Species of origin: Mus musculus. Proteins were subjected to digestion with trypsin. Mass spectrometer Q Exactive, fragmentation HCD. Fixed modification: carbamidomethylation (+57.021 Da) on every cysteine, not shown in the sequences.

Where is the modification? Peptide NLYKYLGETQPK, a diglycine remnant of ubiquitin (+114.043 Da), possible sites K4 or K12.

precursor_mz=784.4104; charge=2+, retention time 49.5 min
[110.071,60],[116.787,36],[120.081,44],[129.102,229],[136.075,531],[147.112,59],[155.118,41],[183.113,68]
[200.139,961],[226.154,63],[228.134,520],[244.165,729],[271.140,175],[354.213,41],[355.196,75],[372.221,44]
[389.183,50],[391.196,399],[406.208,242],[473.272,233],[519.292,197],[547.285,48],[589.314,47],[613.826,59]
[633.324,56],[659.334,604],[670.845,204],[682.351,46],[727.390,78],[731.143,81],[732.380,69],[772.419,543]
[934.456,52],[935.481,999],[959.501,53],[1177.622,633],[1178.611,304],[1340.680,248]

What is seen for y2 at 244.165, y6 at 659.334 and y8 at 935.481 fits K4 and does not fit K12. NLYK[GG]YLGETQPK, with K4 as the site.

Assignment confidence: 0.99
Ions assigned: y8 (935.481), a2 (200.139), y2 (244.165), y9 (1177.622), y6 (659.334), y7 (772.419), immonium Y (136.075), b2 (228.134), b3 (391.196), y10 (1340.680), internal-YK[GG] (406.208), y4 (473.272), y1-H2O (129.102), y10++ (670.845), internal-LYK[GG] (519.292), y11++ (727.390), y3-NH3 (355.196), y2-H2O (226.154), y1 (147.112), y9++ (589.314), internal-LYK[GG]Y (682.351), y3 (372.221), y3-H2O (354.213)